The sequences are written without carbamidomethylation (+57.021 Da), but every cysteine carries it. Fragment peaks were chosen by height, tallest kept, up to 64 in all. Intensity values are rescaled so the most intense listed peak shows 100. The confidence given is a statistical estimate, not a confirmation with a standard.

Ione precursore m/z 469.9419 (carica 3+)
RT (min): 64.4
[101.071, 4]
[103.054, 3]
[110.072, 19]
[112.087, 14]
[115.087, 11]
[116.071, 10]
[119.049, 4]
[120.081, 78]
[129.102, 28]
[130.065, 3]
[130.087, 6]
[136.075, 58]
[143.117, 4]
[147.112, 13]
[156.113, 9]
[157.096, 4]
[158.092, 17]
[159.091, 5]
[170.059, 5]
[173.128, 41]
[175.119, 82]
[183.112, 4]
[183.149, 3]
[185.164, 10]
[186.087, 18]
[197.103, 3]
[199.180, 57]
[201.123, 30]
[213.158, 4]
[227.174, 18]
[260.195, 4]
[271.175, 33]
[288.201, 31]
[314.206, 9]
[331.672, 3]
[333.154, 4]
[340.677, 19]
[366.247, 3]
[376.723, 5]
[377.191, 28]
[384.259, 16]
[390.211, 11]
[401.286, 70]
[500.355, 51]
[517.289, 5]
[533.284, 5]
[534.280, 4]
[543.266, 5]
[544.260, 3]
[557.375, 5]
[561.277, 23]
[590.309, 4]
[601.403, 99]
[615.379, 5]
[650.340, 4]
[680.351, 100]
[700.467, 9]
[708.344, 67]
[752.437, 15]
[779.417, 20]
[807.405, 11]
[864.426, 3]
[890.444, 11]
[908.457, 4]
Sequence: YGRP[Oxidation]AFVTVLLR
Match confidence: 75%
Measured neutral mass: 1406.804 Da
Fragment matches:
  175.119 y_1
  288.201 y_2
  401.286 y_3
  500.355 y_4
  601.403 y_5
  700.467 y_6
  377.191 b_3
  561.277 b_5
  708.344 b_6
  807.405 b_7
  908.457 b_8
  158.092 y_1-NH3
  271.175 y_2-NH3
  384.259 y_3-NH3
  543.266 b_5-H2O
  890.444 b_8-H2O
  533.284 a_5
  680.351 a_6
  779.417 a_7
  173.128 internal VT-CO
  183.112 internal VT-H2O
  185.164 internal VL-CO
  199.180 internal LL-CO
  201.123 internal VT
  213.158 internal VL
  227.174 internal LL
  314.206 internal TVL
  112.087 imm(R-NH3)
  120.081 imm(F)
  136.075 imm(Y)

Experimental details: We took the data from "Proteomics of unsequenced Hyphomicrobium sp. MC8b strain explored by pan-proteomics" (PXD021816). Taxon: Hyphomicrobium sp. MC8b. Experimental condition: strain: MC8b; material: cells; medium: mineral minimal medium; time: exponential phase; genome: PRJEB40967. Digestion enzyme: trypsin. The mass spectrometer was Q Exactive HF.